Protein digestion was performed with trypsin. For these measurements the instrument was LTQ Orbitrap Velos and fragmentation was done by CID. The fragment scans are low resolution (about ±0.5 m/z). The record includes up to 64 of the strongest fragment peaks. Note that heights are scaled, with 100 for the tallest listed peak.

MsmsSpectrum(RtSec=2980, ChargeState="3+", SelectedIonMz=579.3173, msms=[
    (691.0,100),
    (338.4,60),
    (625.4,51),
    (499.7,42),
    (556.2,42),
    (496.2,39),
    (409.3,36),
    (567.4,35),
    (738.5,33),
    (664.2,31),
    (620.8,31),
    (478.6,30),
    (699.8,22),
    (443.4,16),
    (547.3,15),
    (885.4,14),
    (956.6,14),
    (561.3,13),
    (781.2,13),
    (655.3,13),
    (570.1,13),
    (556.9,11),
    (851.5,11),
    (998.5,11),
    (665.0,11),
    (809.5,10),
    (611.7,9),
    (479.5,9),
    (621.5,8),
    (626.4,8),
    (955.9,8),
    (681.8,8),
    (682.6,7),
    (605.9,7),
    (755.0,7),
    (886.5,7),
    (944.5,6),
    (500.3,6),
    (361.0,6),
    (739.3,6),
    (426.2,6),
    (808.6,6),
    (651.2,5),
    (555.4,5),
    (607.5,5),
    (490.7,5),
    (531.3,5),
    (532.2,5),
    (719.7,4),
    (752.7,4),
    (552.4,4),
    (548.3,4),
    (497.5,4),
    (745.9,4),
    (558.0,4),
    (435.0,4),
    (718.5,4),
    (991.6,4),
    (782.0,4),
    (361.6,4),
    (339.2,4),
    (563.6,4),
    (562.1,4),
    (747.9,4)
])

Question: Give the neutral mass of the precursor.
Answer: M = (m/z − 1.00728) × 3 = 1734.930 Da.

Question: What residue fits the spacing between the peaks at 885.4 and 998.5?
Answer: The gap comes to 113.1. The residue that fits is leucine or isoleucine (L/I), residue mass 113.1.

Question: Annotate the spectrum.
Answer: 338.4 y2 +YR, 409.3 y3 +A, 496.2 y4 +S, 625.4 y5 +E, 738.5 y6 +L, 851.5 y7 +I, 747.9 y13++, 885.4 b8, 443.4 b8++, 998.5 b9 +I, 499.7 b9++, 556.2 b10++ +L, 620.8 b11++ +E, 664.2 b12++ +S, 699.8 b13++ +A, 655.3 b12-H2O++, 691.0 b13-H2O++ or y12++, 626.4 y5 isotope, 739.3 y6 isotope, 886.5 b8 isotope

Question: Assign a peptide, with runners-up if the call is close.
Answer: QIIPAQYAILESAYR
Estimated confidence: almost certain

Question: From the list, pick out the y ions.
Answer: y2, y3, y4, y5, y6, y7 and y13.

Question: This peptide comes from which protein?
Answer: Peptidase A1 domain-containing protein (BN1723_009999, A0A0G4KU90), residues 129 to 143 (other genes whose proteins hold it: 4).